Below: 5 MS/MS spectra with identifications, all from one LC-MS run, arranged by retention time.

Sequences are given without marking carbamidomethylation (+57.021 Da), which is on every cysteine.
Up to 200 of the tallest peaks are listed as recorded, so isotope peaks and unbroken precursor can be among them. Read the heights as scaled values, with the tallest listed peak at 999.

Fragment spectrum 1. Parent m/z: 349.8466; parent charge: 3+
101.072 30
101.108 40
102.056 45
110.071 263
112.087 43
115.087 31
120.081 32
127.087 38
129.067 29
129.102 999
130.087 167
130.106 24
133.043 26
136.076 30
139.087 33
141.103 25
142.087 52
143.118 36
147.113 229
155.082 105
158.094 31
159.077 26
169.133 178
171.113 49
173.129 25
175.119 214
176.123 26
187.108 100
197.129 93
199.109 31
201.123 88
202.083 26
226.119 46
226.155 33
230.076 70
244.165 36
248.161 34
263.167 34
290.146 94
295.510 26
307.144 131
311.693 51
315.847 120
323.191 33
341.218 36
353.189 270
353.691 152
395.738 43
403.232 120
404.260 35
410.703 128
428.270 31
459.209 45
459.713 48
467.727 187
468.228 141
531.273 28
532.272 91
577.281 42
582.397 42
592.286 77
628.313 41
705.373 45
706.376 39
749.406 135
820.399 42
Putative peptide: INDIRECK - firm
Mods: only the fixed ones
Precursor neutral mass: 1046.518 Da
What each peak is:
147.113  y1 +K
307.144  y2 +C
592.286  y4 +RE
705.373  y5 +I
353.189  y5 2+
820.399  y6 +D
410.703  y6 2+
467.727  y7 2+ +N
129.102  y1-H2O
130.087  y1-NH3
459.209  y7-NH3 2+
101.108  K immonium
102.056  E immonium
112.087  R-NH3 immonium
133.043  C(cam) immonium
130.106  y1-H2O 13C
353.691  y5 2+ 13C
459.713  y7-NH3 2+ 13C
468.228  y7 2+ 13C
706.376  y5 13C

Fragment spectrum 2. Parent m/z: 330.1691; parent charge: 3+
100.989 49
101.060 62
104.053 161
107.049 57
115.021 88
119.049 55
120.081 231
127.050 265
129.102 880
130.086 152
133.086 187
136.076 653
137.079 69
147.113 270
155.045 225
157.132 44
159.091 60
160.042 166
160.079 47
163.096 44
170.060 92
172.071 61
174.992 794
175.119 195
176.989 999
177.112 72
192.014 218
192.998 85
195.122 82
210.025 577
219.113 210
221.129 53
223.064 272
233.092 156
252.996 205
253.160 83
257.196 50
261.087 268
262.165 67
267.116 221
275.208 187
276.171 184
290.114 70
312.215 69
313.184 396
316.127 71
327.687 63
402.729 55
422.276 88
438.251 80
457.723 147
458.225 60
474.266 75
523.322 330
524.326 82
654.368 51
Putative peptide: GNYMTFKK - firm
Mods: none
Precursor neutral mass: 987.485 Da
What each peak is:
147.113  y1 +K
275.208  y2 +K
422.276  y3 +F
523.322  y4 +T
262.165  y4 2+
654.368  y5 +M
327.687  y5 2+
172.071  b2 +GN
129.102  y1-H2O
130.086  y1-NH3
257.196  y2-H2O
253.160  y4-H2O 2+
457.723  y7-NH3 2+
155.045  b2-NH3
104.053  M immonium
120.081  F immonium
136.076  Y immonium
137.079  Y immonium 13C
458.225  y7-NH3 2+ 13C
524.326  y4 13C

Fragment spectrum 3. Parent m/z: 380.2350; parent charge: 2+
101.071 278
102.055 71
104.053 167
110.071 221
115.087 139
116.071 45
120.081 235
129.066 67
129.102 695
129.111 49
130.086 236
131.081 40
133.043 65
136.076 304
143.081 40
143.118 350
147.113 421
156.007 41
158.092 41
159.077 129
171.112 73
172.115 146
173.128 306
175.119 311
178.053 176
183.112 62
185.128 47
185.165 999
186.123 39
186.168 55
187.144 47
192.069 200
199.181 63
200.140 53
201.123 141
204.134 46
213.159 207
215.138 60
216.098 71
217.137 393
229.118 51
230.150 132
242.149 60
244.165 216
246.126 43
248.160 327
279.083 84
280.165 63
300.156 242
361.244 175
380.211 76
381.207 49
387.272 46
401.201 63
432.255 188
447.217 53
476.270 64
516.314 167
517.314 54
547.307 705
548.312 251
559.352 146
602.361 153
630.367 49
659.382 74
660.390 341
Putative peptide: VLADITK - firm
Mods: none
Precursor neutral mass: 758.455 Da
What each peak is:
147.113  y1 +K
248.160  y2 +T
361.244  y3 +I
476.270  y4 +D
547.307  y5 +A
660.390  y6 +L
213.159  b2 +VL
129.102  y1-H2O
130.086  y1-NH3
230.150  y2-H2O
185.165  a2
300.156  int LAD
401.201  int ADIT
186.168  a2 13C
548.312  y5 13C

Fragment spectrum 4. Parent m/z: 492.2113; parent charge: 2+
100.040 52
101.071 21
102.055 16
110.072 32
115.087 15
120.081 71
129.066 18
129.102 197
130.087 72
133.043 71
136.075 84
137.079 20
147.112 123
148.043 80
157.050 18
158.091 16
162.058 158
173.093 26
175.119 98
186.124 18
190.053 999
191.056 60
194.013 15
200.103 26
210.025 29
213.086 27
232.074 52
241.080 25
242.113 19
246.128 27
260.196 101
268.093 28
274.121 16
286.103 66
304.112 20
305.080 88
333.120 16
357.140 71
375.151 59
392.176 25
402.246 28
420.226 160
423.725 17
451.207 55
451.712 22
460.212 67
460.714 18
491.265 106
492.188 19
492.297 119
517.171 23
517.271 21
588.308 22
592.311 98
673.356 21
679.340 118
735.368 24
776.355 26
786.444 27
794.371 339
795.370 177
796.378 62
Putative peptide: (+42.01)-M(+15.99)DSTACLK - firm
Mods: acetylation on the N-terminus and oxidation on M1
Precursor neutral mass: 982.408 Da
What each peak is:
147.112  y1 +K
260.196  y2 +L
420.226  y3 +C
592.311  y5 +TA
679.340  y6 +S
794.371  y7 +D
190.053  b1 +(+42.01)-M(+15.99)
305.080  b2 +D
129.102  y1-H2O
130.087  y1-NH3
776.355  y7-H2O
241.080  b2-CH4SO
162.058  a1
460.212  precursor-CH4SO 2+
173.093  int TA
232.074  int AC
246.128  int CL-CO
274.121  int CL
286.103  int DST-H2O
304.112  int DST
333.120  int TAC
375.151  int DSTA
133.043  C(cam) immonium
191.056  b1 13C
460.714  precursor-CH4SO 2+ 13C
795.370  y7 13C
796.378  y7 13C2

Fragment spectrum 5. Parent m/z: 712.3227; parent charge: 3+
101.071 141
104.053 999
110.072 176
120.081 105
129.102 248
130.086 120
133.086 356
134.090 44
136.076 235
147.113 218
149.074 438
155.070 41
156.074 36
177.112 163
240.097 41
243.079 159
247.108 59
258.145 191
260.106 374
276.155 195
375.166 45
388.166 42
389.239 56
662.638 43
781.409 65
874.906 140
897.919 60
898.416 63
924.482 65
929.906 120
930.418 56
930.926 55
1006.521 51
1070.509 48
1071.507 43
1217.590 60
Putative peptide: MQQYTEHFM(+15.99)AAGYTAIEK - good
Mods: oxidation on M9
Precursor neutral mass: 2133.946 Da
What each peak is:
147.113  y1 +K
276.155  y2 +E
389.239  y3 +I
781.409  y7
1070.509  y10 +M(+15.99)AA
1217.590  y11 +F
260.106  b2 +MQ
388.166  b3 +Q
129.102  y1-H2O
130.086  y1-NH3
258.145  y2-H2O
1006.521  y10-CH4SO
243.079  b2-NH3
101.071  Q immonium
104.053  M immonium
110.072  H immonium
120.081  F immonium
136.076  Y immonium
1071.507  y10 13C

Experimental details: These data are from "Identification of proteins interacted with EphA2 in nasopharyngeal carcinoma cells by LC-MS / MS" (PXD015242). The sample was sourced from Homo sapiens. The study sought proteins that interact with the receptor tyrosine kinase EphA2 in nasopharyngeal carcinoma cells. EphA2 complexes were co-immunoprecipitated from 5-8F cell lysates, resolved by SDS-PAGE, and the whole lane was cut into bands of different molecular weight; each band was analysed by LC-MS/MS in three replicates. The sample: strain: 5-8F nasopharyngeal carcinoma cell line; material: cell lysate; health: nasopharyngeal carcinoma; extract: anti-EphA2 co-immunoprecipitate, SDS-PAGE in-gel tryptic digest. Enzyme: trypsin. Tandem mass spectra were obtained on Q Exactive by means of HCD fragmentation.